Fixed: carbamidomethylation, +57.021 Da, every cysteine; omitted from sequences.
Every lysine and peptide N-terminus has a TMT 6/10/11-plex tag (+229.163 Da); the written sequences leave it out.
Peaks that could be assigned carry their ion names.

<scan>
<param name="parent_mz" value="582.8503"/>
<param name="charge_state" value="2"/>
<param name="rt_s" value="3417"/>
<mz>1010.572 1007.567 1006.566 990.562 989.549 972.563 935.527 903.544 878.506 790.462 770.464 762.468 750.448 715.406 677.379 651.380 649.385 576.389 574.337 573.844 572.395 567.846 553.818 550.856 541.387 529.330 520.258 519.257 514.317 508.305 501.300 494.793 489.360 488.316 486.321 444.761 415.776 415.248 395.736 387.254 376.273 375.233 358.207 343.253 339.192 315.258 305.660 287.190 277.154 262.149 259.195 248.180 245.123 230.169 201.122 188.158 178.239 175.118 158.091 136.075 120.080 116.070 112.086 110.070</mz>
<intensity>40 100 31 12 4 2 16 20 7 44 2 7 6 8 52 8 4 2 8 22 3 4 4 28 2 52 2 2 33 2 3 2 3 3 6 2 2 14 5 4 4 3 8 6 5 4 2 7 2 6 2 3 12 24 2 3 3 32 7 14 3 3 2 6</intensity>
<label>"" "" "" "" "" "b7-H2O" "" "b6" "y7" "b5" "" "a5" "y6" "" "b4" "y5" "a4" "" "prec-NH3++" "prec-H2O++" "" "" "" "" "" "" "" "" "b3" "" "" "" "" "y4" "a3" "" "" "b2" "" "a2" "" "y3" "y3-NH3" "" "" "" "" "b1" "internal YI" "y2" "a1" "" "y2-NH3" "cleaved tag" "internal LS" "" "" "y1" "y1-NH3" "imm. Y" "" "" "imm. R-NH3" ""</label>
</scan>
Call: GQVYILSR [confident]
Modified residues: only the fixed ones
Theoretical neutral mass: 1163.6865 Da
Mass error: -0.4 ppm
Backbone bonds with an ion: 7 of 7
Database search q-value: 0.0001
From protein: argininosuccinate synthase (ASS1, A0ABI7Y4R5)
Taxon: Felis catus
Stretches of unproven order: none

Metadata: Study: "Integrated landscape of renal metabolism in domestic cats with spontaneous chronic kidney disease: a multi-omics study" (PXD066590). Sample: Felis catus. Recorded for this sample: material: kidney cortex. The protease used was trypsin. Recorded on Orbitrap Fusion Lumos.